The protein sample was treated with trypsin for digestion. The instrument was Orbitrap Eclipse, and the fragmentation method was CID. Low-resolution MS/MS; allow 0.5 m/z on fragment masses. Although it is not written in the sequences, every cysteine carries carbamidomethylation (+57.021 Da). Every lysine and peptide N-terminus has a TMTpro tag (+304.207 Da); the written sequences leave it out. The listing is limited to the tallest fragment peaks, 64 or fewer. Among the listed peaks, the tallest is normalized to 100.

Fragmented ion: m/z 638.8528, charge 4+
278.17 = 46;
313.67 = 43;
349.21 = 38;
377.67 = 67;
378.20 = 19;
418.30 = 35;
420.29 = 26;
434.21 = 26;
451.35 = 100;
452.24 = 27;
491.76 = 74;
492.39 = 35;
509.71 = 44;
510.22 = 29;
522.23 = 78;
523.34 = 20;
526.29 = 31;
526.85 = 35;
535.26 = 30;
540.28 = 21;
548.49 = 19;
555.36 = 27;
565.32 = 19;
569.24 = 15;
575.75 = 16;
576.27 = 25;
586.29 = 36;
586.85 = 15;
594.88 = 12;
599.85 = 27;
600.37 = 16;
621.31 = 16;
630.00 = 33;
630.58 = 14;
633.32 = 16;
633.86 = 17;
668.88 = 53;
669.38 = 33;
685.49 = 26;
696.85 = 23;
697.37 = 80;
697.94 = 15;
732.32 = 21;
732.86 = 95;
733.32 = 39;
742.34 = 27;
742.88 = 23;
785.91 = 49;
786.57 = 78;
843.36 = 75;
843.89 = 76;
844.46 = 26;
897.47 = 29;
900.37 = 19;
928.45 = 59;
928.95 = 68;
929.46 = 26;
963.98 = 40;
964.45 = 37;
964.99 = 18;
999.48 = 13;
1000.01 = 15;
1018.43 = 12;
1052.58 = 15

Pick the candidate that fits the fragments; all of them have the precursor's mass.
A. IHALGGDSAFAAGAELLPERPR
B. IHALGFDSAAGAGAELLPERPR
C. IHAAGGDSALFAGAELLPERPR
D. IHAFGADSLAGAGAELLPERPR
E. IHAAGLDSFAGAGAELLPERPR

The answer is E. Matching the b and y ions to the spectrum gives 8 for A, 10 for B, 14 for C, 10 for D and 21 for E.

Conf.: secure
Peak identities: 278.17 b2^2 | 313.67 b3^2 | 349.21 b4^2 | 377.67 b5^2 | 418.30 b1 | 434.21 b6^2 | 491.76 b7^2 | 535.26 b8^2 | 540.28 y4-NH3 | 555.36 b2 | 633.32 y12^2 | 668.88 y13^2 | 697.37 b4 | 742.34 y14^2 | 785.91 y15^2 | 843.89 y16^2 | 900.37 y17^2 | 928.95 y18^2 | 963.98 y19^2 | 1000.01 y20^2